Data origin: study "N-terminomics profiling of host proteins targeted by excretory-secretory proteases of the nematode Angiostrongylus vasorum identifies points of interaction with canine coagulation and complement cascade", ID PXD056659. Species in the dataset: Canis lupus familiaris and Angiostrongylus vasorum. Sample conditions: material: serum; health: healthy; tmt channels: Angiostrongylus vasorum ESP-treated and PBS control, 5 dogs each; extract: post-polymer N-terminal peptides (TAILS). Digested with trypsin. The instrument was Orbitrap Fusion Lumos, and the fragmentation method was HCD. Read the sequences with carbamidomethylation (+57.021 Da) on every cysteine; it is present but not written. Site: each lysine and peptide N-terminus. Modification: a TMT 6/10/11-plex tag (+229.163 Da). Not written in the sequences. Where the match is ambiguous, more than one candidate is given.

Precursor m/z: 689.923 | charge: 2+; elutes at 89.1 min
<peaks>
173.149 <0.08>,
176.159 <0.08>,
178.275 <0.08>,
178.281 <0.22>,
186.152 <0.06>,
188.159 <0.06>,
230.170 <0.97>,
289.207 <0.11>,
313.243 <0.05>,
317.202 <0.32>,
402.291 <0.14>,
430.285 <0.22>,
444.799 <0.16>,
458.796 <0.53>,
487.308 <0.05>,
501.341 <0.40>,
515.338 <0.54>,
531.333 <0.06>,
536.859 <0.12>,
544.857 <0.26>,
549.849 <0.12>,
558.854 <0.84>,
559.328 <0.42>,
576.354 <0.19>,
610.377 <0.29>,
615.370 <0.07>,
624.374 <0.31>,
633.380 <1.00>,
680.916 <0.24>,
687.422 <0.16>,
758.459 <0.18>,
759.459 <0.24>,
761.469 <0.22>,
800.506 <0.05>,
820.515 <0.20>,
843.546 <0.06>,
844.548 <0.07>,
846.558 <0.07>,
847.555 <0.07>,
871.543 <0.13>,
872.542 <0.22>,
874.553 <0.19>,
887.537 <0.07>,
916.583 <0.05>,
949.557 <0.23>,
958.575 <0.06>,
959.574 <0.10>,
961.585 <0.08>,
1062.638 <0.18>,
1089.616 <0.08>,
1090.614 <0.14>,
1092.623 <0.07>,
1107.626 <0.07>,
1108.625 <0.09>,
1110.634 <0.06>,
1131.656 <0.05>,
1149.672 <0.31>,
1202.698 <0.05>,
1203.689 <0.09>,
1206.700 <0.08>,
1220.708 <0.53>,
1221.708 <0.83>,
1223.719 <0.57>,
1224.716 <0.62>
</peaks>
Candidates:
* SIEKISML (confident)
Molecular formula: C56[13C]8H113N11[15N]2O17S
Cleavages seen: 7 of 7
Measured neutral mass: 1377.831 Da
Residues whose order the peaks leave open: none
Fragment assignments:
230.170 tag ion
289.207 a1
317.202 b1
402.291 a2
430.285 b2
458.796 b4^2
515.338 b5^2
531.333 a3
549.849 b6-H2O^2
558.854 b6^2
559.328 b3
615.370 b7-H2O^2
624.374 b7^2
680.916 precursor-H2O^2
687.422 int(EKIS)
820.515 y5
916.583 b4
949.557 y6
1062.638 y7